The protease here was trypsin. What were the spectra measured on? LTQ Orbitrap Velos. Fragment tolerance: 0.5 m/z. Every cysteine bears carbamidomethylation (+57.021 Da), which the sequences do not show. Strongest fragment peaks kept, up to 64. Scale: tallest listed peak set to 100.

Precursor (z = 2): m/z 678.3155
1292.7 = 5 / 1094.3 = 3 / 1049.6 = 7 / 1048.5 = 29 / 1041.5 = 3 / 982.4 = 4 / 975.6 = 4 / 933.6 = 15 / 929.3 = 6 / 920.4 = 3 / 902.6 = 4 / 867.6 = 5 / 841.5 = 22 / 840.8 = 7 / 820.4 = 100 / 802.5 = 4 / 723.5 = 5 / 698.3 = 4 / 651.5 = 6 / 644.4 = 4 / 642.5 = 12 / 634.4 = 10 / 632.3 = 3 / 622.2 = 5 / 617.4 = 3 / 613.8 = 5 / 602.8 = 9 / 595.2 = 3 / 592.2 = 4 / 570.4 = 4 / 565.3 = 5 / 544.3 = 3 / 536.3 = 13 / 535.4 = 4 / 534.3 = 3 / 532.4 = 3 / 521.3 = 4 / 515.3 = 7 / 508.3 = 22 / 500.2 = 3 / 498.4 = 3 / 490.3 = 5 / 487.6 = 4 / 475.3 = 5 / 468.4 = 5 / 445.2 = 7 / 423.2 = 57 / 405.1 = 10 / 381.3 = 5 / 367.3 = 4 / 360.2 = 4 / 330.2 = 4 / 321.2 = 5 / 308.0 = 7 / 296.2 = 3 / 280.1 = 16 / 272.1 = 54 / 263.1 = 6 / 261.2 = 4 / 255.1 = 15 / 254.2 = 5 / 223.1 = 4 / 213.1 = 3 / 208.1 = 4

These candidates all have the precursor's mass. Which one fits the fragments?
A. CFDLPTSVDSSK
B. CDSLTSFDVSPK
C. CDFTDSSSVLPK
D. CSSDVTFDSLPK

A, peptide CFDLPTSVDSSK. Ion types: b and y; matched: 11 for A, 0 for B, 2 for C and 0 for D.

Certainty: 0.99
Ions assigned:
280.1,a2
321.2,y3
405.1,b3-H2O
423.2,b3
508.3,a4
535.4,y5
536.3,b4
723.5,y7
802.5,y8-H2O
820.4,y8
920.4,b8
933.6,y9
1048.5,y10
1049.6,y10 isotope